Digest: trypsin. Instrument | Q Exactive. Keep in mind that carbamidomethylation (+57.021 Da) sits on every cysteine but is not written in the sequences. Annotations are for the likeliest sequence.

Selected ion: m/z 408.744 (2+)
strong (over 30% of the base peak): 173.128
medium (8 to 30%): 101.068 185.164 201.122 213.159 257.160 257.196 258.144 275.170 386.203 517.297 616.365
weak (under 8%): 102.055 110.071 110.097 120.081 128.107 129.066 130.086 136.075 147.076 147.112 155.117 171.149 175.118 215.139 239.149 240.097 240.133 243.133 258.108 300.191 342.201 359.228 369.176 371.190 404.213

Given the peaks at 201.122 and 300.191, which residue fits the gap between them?
The match is valine (V): gap 99.069, residue mass 99.068.

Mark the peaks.
102.06 immonium E | 130.09 y1-NH3 | 147.11 y1 | 173.13 a2 | 185.16 internal VL-CO | 201.12 b2 | 213.16 internal VL | 215.14 internal LE-CO | 240.10 internal EQ-H2O | 243.13 internal LE | 257.16 y2-H2O | 258.11 internal EQ | 258.14 y2-NH3 | 275.17 y2 | 300.19 b3 | 342.20 internal VLE | 371.19 internal LEQ | 386.20 y3-H2O | 404.21 y3 | 517.30 y4 | 616.37 y5

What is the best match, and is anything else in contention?
#1 TVVLEQK [0.99]

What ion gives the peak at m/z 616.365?
Assignment for m/z 616.365: y5, i.e. the last 5 residues (VLEQK), charge 1+.

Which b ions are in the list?
b2 and b3.